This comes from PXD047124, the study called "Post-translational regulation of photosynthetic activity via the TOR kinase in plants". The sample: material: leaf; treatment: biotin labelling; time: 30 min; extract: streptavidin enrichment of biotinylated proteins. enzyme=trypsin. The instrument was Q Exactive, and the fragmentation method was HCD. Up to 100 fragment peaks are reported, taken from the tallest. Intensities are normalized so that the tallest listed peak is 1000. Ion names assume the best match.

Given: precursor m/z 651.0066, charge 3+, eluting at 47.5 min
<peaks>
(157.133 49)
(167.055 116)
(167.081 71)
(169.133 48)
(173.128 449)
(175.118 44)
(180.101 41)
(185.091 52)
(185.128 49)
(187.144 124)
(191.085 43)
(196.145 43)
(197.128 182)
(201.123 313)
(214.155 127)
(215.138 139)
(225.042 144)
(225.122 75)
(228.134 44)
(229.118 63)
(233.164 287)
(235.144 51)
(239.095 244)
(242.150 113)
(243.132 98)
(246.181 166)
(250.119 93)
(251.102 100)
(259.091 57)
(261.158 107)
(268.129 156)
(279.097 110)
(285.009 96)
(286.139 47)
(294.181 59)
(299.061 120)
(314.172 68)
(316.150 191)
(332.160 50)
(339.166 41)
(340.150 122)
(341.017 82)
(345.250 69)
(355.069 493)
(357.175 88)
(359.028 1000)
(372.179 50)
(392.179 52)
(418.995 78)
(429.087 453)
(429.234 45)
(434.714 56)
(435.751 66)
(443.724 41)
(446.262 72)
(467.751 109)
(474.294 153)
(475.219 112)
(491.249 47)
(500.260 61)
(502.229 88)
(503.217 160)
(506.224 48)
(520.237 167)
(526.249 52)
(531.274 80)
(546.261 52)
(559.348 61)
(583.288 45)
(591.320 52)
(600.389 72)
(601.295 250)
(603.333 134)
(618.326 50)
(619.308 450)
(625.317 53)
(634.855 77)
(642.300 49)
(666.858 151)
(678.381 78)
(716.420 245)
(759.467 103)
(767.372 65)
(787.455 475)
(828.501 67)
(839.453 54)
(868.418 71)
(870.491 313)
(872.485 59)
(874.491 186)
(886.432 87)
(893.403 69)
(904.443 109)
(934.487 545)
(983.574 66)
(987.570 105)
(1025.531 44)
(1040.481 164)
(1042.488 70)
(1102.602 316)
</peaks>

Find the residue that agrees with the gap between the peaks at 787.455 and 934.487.
Gap: 147.032 | Match: methionine (M) with oxidation | Residue mass: 147.035

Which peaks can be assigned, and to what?
mz,ion
934.487,y8
787.455,y7
619.308,b5
173.128,y3²⁺
870.491,y8-CH4SO
601.295,b5-H2O
716.420,y6
520.237,b4
246.181,y2
503.217,b4-NH3
268.129,internal PST-H2O
474.294,y4
666.858,y12²⁺
603.333,y5
214.155,a2
340.150,b3-NH3
242.150,b2
475.219,internal DYVP
467.751,y8²⁺
904.443,b8
357.175,b3
502.229,b4-H2O
886.432,b8-H2O
634.855,y12-CH4SO²⁺
225.122,b2-NH3
345.250,y3
314.172,internal ALE
983.574,y9-CH4SO
435.751,y8-CH4SO²⁺
392.179,internal LDY
546.261,internal PSTIM[Oxidation]
618.326,y11²⁺
372.179,internal LEE
286.139,internal PST
491.249,internal LDYV
339.166,b3-H2O

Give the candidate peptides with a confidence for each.
QLDYVPSTIM[Oxidation]ALEEVVK
Certainty: near certain, 99%